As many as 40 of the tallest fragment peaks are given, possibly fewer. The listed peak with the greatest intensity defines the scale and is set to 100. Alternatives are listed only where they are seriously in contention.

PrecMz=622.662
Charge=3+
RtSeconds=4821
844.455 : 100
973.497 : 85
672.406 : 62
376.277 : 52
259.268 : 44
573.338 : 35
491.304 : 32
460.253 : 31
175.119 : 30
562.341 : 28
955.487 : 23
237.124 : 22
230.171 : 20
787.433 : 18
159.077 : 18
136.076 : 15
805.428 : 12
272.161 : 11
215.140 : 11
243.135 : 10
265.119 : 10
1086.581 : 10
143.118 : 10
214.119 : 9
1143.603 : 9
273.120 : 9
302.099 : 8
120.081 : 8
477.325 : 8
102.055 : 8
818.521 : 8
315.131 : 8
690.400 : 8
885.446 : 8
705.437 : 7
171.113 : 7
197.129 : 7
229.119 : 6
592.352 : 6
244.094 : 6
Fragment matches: 102.055 [imm. E], 136.076 [imm. Y], 230.171 [tag ion], 237.124 [a2], 265.119 [b2], 315.131 [int(DQA)], 376.277 [y1], 491.304 [y2], 562.341 [y3], 690.400 [y4], 805.428 [y5], 1143.603 [y8-NH3]
Possible sequences:
1. TYVNVEEILDQADK[TMT6plex] (prob. 0.90)
Calculated mass: 1864.9621 Da; Matched intensity: 27%; Measured neutral mass: 1864.964 Da; Order taken from the database: T1-Y2, V3-L9

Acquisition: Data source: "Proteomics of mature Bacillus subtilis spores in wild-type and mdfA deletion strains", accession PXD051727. Sampled organism(s): Bacillus subtilis PY79. Experimental condition: strain: PY79; material: mature spores; extract: high pH reversed-phase peptide fraction; fraction: 1. Proteins were proteolysed with trypsin. The experiment used Orbitrap Fusion as its mass spectrometer.